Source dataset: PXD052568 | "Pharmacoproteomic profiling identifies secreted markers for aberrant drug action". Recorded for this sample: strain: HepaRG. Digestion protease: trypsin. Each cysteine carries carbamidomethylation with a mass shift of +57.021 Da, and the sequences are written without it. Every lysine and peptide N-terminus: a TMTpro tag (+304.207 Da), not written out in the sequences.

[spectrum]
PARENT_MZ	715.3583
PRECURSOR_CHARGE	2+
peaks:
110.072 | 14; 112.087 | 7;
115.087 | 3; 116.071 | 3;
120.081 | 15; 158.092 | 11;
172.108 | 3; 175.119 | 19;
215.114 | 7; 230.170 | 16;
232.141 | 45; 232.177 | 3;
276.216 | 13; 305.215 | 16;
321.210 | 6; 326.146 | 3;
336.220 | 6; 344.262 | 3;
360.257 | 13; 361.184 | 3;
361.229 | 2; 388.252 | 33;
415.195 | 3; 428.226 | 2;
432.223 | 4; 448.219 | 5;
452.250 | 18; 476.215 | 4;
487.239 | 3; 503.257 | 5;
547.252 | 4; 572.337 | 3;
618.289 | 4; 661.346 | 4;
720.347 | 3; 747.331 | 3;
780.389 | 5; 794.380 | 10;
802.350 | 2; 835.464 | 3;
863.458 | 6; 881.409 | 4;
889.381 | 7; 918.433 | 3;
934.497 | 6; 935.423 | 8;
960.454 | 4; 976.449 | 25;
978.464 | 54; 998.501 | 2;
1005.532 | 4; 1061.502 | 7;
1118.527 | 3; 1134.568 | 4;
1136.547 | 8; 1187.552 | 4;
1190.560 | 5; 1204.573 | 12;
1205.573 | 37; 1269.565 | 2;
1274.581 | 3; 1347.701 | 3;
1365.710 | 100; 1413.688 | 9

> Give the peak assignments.
175.119 (y1 +R); 232.141 (y2 +G); 361.184 (y3 +E); 432.223 (y4 +A); 503.257 (y5 +A); 794.380 (y8 +SGF); 881.409 (y9 +S); 978.464 (y10 +P); 452.250 (b1 +M[+15.9949]); 780.389 (b5); 998.501 (b7 +FA); 158.092 (y1-NH3); 215.114 (y2-NH3); 415.195 (y4-NH3); 960.454 (y10-H2O); 572.337 (b3-CH4SO); 863.458 (b6-CH4SO); 934.497 (b7-CH4SO); 1005.532 (b8-CH4SO); 476.215 (internal PSSGF); 547.252 (internal PSSGFA); 112.087 (Imm-R-NH3); 120.081 (Imm-F); 305.215 (intact tag)

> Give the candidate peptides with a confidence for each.
* M[+15.9949]PSSGFAAEGR | 99%

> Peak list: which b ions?
b1, b5 and b7.

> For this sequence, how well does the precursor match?
The calculated m/z comes out at 715.3569, for an error of +2.0 ppm.

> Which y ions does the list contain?
y1, y2, y3, y4, y5, y8, y9 and y10.

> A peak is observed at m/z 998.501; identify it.
m/z 998.501 is due to b7, that is, the first 7 residues (MPSSGFA), charge 1+.